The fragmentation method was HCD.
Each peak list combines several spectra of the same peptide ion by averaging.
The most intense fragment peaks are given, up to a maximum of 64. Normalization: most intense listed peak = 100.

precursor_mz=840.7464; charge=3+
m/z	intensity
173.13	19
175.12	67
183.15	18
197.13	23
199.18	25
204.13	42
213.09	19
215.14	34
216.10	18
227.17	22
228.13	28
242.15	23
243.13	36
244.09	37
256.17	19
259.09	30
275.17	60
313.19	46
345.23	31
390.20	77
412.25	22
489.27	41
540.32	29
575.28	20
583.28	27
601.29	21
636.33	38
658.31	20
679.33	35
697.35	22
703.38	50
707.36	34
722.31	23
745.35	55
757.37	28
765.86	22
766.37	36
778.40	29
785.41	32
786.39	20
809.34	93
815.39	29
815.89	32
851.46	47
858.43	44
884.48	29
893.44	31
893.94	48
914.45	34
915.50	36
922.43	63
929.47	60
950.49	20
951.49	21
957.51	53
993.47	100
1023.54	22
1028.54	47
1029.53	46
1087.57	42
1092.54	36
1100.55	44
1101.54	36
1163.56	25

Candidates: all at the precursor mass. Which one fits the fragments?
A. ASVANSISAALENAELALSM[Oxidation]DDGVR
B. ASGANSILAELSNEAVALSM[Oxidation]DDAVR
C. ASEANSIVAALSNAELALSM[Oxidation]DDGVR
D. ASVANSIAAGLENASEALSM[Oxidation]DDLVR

B, peptide ASGANSILAELSNEAVALSM[Oxidation]DDAVR. The b and y ions that match come to 2 for A, 13 for B, 3 for C and 2 for D.

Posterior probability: 99%
Fragment matches:
- y1, 175.12
- y3, 345.23
- y5, 575.28
- y6, 722.31
- y7, 809.34
- y8, 922.43
- y9, 993.47
- y10, 1092.54
- y11, 1163.56
- b3, 216.10
- b7, 601.29
- b9, 785.41
- b10, 914.45
- y6-CH4SO, 658.31
- y7-CH4SO, 745.35
- y8-CH4SO, 858.43
- y9-CH4SO, 929.47
- y10-CH4SO, 1028.54
- b7-H2O, 583.28
- b8-NH3, 697.35
- int AVA, 242.15